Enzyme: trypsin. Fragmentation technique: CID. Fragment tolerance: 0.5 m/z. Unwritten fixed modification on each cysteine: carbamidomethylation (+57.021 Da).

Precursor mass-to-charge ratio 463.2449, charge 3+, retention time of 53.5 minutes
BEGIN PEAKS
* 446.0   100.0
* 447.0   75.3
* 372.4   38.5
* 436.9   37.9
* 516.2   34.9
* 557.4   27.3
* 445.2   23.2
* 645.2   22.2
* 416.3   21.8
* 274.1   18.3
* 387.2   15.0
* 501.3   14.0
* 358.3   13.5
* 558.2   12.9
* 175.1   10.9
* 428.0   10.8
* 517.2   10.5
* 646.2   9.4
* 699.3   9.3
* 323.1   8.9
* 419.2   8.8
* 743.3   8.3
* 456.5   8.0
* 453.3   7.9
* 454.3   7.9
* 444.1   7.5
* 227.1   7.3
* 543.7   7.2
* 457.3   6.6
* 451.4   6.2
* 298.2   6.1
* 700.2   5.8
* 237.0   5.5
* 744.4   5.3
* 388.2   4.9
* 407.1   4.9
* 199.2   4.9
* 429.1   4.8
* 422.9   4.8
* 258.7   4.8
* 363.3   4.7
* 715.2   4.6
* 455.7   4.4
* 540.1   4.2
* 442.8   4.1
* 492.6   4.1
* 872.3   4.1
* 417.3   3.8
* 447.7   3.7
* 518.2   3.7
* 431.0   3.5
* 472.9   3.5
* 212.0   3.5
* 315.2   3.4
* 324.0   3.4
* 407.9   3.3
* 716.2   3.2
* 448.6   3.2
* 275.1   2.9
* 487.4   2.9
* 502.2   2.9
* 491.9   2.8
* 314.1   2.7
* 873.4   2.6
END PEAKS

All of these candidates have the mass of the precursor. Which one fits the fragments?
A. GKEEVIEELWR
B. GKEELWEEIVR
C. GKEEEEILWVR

(B)
Matched b and y ions stand at 7 for A, 17 for B and 7 for C.

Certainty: 99%
Assignments: 372.4 b6(2+); 436.9 b7(2+); 516.2 y4; 557.4 b5; 645.2 y5; 416.3 y6(2+); 274.1 y2; 387.2 y3; 501.3 b8(2+); 558.2 b5+i; 175.1 y1; 517.2 y4+i; 646.2 y5+i; 323.1 y5(2+); 743.3 b6; 444.1 b4; 388.2 y3+i; 872.3 b7; 472.9 y7(2+); 315.2 b3; 873.4 b7+i